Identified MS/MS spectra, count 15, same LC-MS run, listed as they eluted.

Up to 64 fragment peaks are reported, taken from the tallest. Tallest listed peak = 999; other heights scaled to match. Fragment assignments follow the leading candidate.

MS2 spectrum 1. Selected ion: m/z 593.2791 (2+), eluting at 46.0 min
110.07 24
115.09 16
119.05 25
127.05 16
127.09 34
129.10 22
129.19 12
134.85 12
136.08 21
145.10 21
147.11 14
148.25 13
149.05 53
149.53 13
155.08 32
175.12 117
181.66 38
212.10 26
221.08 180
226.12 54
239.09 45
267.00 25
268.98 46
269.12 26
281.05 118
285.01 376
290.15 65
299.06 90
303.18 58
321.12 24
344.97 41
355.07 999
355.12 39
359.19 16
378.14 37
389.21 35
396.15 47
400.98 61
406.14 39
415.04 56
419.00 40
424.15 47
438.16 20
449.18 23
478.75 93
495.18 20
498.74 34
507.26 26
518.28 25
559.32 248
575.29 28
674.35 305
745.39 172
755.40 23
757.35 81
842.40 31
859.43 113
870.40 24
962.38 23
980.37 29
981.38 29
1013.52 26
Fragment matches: 175.12 -> y1; 290.15 -> y2; 389.21 -> y3; 424.15 -> b5-NH3; 478.75 -> y9++; 495.18 -> b6-NH3; 498.74 -> y10-NH3++; 507.26 -> y10++; 559.32 -> y5; 674.35 -> y6; 745.39 -> y7; 842.40 -> y8-NH3; 859.43 -> y8; 1013.52 -> y10
Possible identities:
1. GDGPNADGLVDR (confidence 99%)
Explained intensity: 30% | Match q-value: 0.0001

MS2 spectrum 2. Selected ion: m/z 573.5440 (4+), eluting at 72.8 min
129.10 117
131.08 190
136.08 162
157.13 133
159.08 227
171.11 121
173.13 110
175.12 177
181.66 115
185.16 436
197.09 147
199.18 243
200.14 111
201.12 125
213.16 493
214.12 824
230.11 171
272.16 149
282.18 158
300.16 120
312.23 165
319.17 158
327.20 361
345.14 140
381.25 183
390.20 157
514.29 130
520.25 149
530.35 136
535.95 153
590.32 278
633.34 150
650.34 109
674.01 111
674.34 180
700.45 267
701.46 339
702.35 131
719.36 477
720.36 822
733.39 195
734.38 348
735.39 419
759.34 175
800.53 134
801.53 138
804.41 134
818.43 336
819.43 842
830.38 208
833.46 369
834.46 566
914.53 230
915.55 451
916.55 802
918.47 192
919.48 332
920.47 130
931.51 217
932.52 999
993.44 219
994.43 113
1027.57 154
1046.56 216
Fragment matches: 131.08 -> a2; 136.08 -> imm Y; 159.08 -> b2; 175.12 -> y1; 272.16 -> b3; 319.17 -> y3; 650.34 -> y18+++; 674.01 -> y19+++; 674.34 -> y19+++ isotope; 719.36 -> y13-H2O++; 735.39 -> y21+++; 759.34 -> y7; 818.43 -> b9-H2O; 830.38 -> y8; 920.47 -> b18-H2O++; 993.44 -> y9
Possible identities:
1. SALADIGAHHVLIYASTHDSGR (confidence 90%)
Explained intensity: 20% | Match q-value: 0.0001
Likely co-fragmented peptide: VNLVESLGADK (2+), giving 214.12 -> b2; 327.20 -> b3; 390.20 -> y4; 590.32 -> y6; 931.51 -> y9

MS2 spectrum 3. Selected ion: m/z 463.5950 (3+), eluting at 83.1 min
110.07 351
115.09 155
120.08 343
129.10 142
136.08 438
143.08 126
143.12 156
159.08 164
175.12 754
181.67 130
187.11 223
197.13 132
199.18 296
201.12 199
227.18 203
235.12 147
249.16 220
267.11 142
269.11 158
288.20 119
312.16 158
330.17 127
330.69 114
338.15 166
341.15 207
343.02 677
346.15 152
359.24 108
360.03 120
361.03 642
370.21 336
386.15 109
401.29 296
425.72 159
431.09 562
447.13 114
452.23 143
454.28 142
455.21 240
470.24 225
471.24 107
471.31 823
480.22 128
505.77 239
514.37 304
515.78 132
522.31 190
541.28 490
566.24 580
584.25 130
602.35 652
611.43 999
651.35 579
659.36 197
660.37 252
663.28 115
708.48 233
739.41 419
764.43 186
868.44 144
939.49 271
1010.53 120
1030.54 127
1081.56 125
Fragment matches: 110.07 -> imm H; 136.08 -> imm Y; 175.12 -> y1; 288.20 -> y2; 341.15 -> b6++; 346.15 -> b3-H2O; 401.29 -> y3; 455.21 -> int PHYG; 514.37 -> y4; 566.24 -> b5-H2O; 584.25 -> b5; 611.43 -> y5; 663.28 -> b6-H2O; 708.48 -> y6
Possible identities:
1. EPHYGPPPLLLR (confidence 99%)
Explained intensity: 29% | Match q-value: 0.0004
Likely co-fragmented peptide: LTDLSAAVAAAEHMPAKR (4+), giving 330.17 -> b3; 471.31 -> y4; 602.35 -> y5; 739.41 -> y6; 939.49 -> y8; 1010.53 -> y9; 1081.56 -> y10

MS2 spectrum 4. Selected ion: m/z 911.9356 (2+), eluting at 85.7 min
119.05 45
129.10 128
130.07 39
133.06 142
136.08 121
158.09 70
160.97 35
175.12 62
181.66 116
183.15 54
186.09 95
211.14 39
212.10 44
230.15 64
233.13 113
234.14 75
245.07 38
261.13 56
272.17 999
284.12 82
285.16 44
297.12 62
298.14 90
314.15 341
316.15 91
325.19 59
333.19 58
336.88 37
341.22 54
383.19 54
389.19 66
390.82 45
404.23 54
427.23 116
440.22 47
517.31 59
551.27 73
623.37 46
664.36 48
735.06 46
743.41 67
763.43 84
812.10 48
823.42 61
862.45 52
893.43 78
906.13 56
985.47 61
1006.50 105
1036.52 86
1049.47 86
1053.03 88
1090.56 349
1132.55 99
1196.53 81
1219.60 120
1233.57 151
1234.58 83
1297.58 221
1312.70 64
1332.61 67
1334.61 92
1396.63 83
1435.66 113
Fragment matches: 158.09 -> a2; 175.12 -> y1; 186.09 -> b2; 272.17 -> y2; 297.12 -> b3-NH3; 314.15 -> b3; 341.22 -> int QLV; 427.23 -> b4; 1049.47 -> y9; 1196.53 -> y10; 1297.58 -> y11; 1396.63 -> y12
Possible identities:
1. NAQLVTFTAM[+15.9949]DIDDPR (confidence 99%)
Explained intensity: 36% | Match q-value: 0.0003

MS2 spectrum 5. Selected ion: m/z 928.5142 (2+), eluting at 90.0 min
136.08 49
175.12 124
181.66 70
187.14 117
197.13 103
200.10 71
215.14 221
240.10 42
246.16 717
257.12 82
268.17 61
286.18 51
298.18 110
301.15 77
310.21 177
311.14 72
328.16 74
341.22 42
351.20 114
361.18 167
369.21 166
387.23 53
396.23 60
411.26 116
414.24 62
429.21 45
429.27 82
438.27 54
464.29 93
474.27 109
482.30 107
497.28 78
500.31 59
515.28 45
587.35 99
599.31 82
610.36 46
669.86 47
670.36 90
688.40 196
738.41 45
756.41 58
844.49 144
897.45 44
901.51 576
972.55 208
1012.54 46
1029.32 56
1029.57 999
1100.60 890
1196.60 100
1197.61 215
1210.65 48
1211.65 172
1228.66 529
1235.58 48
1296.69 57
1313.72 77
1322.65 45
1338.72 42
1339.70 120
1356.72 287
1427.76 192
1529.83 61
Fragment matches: 175.12 -> y1; 187.14 -> a2; 197.13 -> b2-H2O; 200.10 -> int AQ; 215.14 -> b2; 246.16 -> y2; 257.12 -> int QQ; 268.17 -> int LTA-H2O; 286.18 -> int LTA; 301.15 -> int TAQ; 310.21 -> b3-H2O; 328.16 -> int AQQ; 361.18 -> y3; 387.23 -> int TLTA; 411.26 -> b4-H2O; 414.24 -> int LTAQ; 429.27 -> b4; 474.27 -> y4; 482.30 -> b5-H2O; 500.31 -> b5; 587.35 -> y5; 610.36 -> b6-H2O; 669.86 -> y14-H2O++; 670.36 -> y14-NH3++; 688.40 -> y6; 738.41 -> b7-H2O; 844.49 -> y8; 901.51 -> y9; 972.55 -> y10; 1012.54 -> b11; 1029.57 -> y11; 1100.60 -> y12; 1210.65 -> y13-H2O; 1228.66 -> y13; 1338.72 -> y14-H2O; 1339.70 -> y14-NH3; 1356.72 -> y14; 1427.76 -> y15
Possible identities:
1. LTLTAQQAGAGGVTLLDAR (confidence 99%)
Explained intensity: 78% | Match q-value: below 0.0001

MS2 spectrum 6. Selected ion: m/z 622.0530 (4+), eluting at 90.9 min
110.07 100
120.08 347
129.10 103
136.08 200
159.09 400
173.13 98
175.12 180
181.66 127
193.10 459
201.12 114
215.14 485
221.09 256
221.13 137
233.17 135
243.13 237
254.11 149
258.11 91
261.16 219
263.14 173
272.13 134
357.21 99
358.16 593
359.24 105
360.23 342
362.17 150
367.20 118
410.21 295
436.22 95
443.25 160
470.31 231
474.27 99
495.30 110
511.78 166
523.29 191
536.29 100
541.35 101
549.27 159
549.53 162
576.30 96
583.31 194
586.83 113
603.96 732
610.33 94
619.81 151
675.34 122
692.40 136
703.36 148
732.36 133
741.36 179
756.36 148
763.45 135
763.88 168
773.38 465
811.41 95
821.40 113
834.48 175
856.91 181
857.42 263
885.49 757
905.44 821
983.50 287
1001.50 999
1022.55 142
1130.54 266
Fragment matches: 110.07 -> imm H; 120.08 -> imm F; 175.12 -> y1; 233.17 -> a2; 261.16 -> b2; 511.78 -> y9++; 576.30 -> y10++; 619.81 -> y11++; 692.40 -> y5; 703.36 -> b6; 741.36 -> y13++; 763.45 -> y6; 834.48 -> y7; 857.42 -> b8-H2O; 1022.55 -> y9
Possible identities:
1. LFHSAFATEDQSEGMAAFIEKR (confidence 90%)
Explained intensity: 18% | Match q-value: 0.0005

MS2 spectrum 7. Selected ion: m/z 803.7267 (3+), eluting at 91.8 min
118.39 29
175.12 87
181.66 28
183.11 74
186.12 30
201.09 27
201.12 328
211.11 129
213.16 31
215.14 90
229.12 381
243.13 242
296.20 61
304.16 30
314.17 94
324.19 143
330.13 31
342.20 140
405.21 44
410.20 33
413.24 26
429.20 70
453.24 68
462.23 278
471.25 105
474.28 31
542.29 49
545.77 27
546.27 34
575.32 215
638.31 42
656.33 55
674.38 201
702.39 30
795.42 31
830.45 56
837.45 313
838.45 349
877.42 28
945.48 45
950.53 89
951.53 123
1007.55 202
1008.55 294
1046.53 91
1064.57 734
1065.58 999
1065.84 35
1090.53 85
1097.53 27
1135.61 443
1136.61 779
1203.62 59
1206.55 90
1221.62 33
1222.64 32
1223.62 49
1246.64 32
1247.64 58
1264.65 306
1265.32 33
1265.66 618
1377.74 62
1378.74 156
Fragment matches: 175.12 -> y1; 186.12 -> a2; 474.28 -> y3; 545.77 -> b11++; 702.39 -> y5; 830.45 -> y7; 945.48 -> y8; 1046.53 -> y9; 1090.53 -> b11; 1203.62 -> b12; 1206.55 -> y10
Possible identities:
1. NVGPHALASQDLC[+57.0215]TDGAEVLWR (confidence 90%)
Explained intensity: 7% | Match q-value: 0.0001
Likely co-fragmented peptide: EVIEAGGLYVLGTER (2+), giving 229.12 -> b2; 304.16 -> y2; 342.20 -> b3; 405.21 -> y3; 462.23 -> y4; 471.25 -> b4; 575.32 -> y5; 656.33 -> b7; 674.38 -> y6; 837.45 -> y7; 950.53 -> y8; 1007.55 -> y9; 1064.57 -> y10; 1135.61 -> y11; 1264.65 -> y12; 1377.74 -> y13

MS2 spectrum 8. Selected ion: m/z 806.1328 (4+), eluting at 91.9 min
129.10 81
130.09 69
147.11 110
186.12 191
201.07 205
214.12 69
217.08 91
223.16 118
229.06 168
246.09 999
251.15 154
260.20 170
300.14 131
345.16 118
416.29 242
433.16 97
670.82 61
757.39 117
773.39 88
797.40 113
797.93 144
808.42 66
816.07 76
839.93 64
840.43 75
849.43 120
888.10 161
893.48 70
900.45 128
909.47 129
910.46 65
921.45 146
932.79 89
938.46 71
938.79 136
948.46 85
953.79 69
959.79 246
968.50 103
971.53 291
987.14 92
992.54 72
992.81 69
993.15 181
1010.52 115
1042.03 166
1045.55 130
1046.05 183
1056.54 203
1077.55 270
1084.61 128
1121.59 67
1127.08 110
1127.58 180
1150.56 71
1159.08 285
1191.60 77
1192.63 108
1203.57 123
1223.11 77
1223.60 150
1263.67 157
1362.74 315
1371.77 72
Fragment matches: 129.10 -> y1-H2O; 130.09 -> y1-NH3; 147.11 -> y1; 186.12 -> int NV-CO; 214.12 -> int NV; 217.08 -> int DT; 229.06 -> b2-NH3; 246.09 -> b2; 260.20 -> y2; 345.16 -> b3; 416.29 -> y4; 433.16 -> int DTDT; 670.82 -> y11++; 808.42 -> y7; 839.93 -> y15++; 840.43 -> y15++ isotope; 849.43 -> y22+++; 909.47 -> y8; 921.45 -> y24+++; 959.79 -> y25+++; 968.50 -> y17++; 992.81 -> y26+++; 993.15 -> y26+++ isotope; 1042.03 -> y18++; 1045.55 -> y19-CH4SO++; 1046.05 -> y19-CH4SO++ isotope; 1056.54 -> y9; 1077.55 -> y19++; 1127.08 -> y20-CH4SO++; 1127.58 -> y20-CH4SO++ isotope; 1150.56 -> y20-NH3++; 1159.08 -> y20++; 1203.57 -> y10; 1223.11 -> y21++; 1223.60 -> y21++ isotope
Possible identities:
1. MNVDTDTQYAFTRPIAGHM[+15.9949]FTNYDGVLK (confidence 99%)
Explained intensity: 61% | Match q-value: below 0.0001

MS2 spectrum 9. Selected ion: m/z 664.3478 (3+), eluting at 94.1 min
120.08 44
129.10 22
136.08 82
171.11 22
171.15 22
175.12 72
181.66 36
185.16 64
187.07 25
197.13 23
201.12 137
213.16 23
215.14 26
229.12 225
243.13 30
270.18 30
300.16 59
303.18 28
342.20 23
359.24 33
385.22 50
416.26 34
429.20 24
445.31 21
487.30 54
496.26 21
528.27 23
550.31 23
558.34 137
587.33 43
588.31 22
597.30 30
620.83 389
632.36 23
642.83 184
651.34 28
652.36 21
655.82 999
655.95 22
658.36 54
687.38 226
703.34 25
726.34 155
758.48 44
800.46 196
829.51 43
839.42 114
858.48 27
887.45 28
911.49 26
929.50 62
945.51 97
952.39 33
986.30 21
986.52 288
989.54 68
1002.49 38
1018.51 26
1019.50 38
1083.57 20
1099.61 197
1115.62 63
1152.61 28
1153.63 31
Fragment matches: 129.10 -> y1-H2O; 136.08 -> imm Y; 385.22 -> b3; 445.31 -> y4; 597.30 -> b5; 726.34 -> b6; 758.48 -> y7; 829.51 -> y8; 839.42 -> b7; 989.54 -> y9; 1002.49 -> b8; 1152.61 -> y10; 1153.63 -> y10 isotope
Possible identities:
1. RLDPDEIYC[+57.0215]AALEGIKK (confidence 90%)
Explained intensity: 14% | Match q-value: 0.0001
Likely co-fragmented peptide: VELGEIEAALQR (2+), giving 175.12 -> y1; 229.12 -> b2; 303.18 -> y2; 342.20 -> b3; 416.26 -> y3; 487.30 -> y4; 528.27 -> b5; 558.34 -> y5; 687.38 -> y6; 800.46 -> y7; 929.50 -> y8; 986.52 -> y9; 1099.61 -> y10

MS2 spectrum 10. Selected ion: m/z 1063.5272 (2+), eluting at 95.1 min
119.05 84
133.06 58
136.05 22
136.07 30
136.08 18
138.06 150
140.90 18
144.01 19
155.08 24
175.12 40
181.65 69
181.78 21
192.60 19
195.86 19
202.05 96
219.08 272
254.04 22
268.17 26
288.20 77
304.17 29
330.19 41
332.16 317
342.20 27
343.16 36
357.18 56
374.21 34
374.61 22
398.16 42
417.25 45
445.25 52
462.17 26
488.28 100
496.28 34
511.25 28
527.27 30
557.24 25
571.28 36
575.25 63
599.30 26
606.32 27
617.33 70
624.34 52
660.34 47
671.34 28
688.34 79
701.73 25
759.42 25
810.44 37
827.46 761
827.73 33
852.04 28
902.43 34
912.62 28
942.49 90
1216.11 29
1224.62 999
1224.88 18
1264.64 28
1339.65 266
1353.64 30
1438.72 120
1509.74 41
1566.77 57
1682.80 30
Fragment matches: 155.08 -> b2-CH4SO; 175.12 -> y1; 219.08 -> b2; 268.17 -> b3-CH4SO; 288.20 -> y2; 304.17 -> a3; 332.16 -> b3; 342.20 -> int ILD; 343.16 -> int DGAV; 374.21 -> int M[+15.9949]IL; 398.16 -> int DPNA; 417.25 -> a4; 445.25 -> b4; 488.28 -> y4; 496.28 -> b5-CH4SO; 617.33 -> y5; 624.34 -> b7-CH4SO; 660.34 -> a7; 688.34 -> b7; 810.44 -> y7-NH3; 827.46 -> y7; 902.43 -> b9; 942.49 -> y8; 1224.62 -> y11; 1339.65 -> y12; 1438.72 -> y13; 1509.74 -> b15; 1566.77 -> y15
Possible identities:
1. AM[+15.9949]ILDGAVDPNADPIEAELR (confidence 99%)
Explained intensity: 74% | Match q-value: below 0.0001

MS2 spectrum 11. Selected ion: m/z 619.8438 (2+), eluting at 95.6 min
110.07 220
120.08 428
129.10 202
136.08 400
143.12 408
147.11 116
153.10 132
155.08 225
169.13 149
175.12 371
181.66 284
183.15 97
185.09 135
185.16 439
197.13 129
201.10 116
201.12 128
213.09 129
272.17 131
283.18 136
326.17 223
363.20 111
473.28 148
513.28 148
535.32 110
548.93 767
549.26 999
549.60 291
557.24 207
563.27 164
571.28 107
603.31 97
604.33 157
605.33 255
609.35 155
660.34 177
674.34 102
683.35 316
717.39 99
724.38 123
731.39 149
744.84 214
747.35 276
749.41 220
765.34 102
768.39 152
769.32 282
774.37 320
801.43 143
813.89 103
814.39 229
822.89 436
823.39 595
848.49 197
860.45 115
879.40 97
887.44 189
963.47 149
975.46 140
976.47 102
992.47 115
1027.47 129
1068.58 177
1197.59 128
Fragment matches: 120.08 -> imm F; 129.10 -> y1-H2O; 136.08 -> imm Y; 143.12 -> a2; 147.11 -> y1; 153.10 -> b2-H2O; 535.32 -> y4; 749.41 -> y6; 848.49 -> y7; 1068.58 -> y9
Possible identities:
1. GIGYVVDLQFK (confidence 99%)
Explained intensity: 17% | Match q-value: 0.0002

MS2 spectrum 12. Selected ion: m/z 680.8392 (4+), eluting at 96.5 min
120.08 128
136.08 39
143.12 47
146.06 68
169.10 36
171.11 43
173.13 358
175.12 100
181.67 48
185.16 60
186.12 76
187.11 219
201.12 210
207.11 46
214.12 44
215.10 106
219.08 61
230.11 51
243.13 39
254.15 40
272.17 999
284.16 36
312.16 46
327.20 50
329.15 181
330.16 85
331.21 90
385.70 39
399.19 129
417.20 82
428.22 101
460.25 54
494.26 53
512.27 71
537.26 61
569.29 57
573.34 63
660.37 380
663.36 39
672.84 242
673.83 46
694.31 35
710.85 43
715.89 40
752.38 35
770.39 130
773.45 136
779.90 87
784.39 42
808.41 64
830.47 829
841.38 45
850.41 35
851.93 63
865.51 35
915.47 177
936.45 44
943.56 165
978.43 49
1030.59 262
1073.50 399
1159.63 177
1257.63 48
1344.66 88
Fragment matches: 120.08 -> imm F; 175.12 -> y1; 187.11 -> a2; 215.10 -> b2; 230.11 -> int AAS; 254.15 -> int PGV; 272.17 -> y2; 329.15 -> b3; 428.22 -> b4; 537.26 -> y9-H2O++; 672.84 -> y12++; 784.39 -> b8; 808.41 -> y15++; 841.38 -> y7; 851.93 -> y16++; 978.43 -> y8; 1073.50 -> y9-H2O; 1344.66 -> y12
Possible identities:
1. DVNVVDAASFSSAIPGVLHHETSDPR (confidence 90%)
Explained intensity: 38% | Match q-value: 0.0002

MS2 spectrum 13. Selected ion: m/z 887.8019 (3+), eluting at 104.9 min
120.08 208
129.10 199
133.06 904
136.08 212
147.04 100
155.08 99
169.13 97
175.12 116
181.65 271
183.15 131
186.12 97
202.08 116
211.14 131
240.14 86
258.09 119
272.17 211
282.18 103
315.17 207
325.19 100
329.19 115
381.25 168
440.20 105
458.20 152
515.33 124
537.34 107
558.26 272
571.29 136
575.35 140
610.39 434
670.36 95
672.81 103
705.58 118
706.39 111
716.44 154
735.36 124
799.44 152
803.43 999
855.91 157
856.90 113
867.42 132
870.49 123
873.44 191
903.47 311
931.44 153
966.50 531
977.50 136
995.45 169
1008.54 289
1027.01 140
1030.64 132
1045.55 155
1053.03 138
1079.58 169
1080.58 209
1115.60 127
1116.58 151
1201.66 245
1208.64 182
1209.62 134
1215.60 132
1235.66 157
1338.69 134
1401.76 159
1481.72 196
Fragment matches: 129.10 -> y1-H2O; 136.08 -> imm Y; 282.18 -> int API; 558.26 -> int PMLTD; 571.29 -> int PC[+57.0215]SII; 610.39 -> b6; 706.39 -> y6; 803.43 -> y7; 966.50 -> y8; 1079.58 -> y9; 1080.58 -> y9 isotope; 1481.72 -> y13
Possible identities:
1. TKAPIVPC[+57.0215]SIIGSEEIYPMLTDVK (confidence 90%)
Explained intensity: 30% | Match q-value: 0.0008

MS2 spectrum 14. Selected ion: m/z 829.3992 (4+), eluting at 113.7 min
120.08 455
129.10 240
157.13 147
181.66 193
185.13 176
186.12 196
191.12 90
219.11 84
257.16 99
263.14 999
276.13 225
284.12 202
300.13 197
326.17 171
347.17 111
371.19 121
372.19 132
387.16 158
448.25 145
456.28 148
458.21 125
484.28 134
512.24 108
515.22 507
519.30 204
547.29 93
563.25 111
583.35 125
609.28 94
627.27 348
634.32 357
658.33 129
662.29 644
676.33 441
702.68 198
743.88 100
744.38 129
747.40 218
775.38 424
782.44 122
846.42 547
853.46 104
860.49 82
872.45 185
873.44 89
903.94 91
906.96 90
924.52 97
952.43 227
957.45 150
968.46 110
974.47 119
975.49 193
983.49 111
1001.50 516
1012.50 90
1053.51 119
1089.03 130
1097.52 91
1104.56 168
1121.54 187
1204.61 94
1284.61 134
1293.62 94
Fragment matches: 120.08 -> imm F; 157.13 -> a2; 185.13 -> b2; 276.13 -> int FGA; 300.13 -> y3; 347.17 -> int AFQ; 371.19 -> b4; 387.16 -> y4; 456.28 -> a5; 458.21 -> y5; 484.28 -> b5; 515.22 -> y6; 583.35 -> b6; 662.29 -> y7; 775.38 -> y8; 782.44 -> b8; 846.42 -> y9; 903.94 -> b18++; 924.52 -> b10; 957.45 -> y10-NH3; 974.47 -> y10; 1053.51 -> b21-NH3++; 1089.03 -> b22-NH3++; 1097.52 -> b22++; 1121.54 -> y11; 1293.62 -> y13
Possible identities:
1. LAEGLVQAAALMEGHEADSQTAFQALFGASHGS (confidence 99%)
Explained intensity: 43% | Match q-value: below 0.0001

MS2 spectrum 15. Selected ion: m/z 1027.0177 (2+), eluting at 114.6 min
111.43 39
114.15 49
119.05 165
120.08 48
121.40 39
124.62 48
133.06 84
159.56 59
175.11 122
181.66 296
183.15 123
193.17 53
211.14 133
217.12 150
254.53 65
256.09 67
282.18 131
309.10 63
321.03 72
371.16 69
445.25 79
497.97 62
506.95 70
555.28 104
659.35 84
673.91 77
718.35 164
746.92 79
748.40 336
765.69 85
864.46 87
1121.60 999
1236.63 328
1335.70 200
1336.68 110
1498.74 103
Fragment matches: 120.08 -> imm F; 183.15 -> int PL-CO; 211.14 -> int PL; 256.09 -> b3-H2O; 282.18 -> int PLA; 371.16 -> b4; 555.28 -> b6; 659.35 -> y11-H2O++; 718.35 -> b7; 748.40 -> y6; 1121.60 -> y9; 1236.63 -> y10; 1335.70 -> y11; 1498.74 -> y12
Possible identities:
1. GTDPLAYVDPYLPIESFR (confidence 90%)
Explained intensity: 60% | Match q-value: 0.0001

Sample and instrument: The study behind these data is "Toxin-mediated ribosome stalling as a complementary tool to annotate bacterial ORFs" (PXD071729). The origin of the sample is Mycobacterium tuberculosis H37Rv. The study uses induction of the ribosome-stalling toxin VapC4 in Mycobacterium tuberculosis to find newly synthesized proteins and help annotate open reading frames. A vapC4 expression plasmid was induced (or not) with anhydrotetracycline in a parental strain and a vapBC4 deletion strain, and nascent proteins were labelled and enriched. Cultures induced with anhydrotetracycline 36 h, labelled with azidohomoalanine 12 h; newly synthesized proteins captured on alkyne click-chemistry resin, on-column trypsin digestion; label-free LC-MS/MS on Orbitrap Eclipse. enzyme=trypsin. The data come from Orbitrap Eclipse.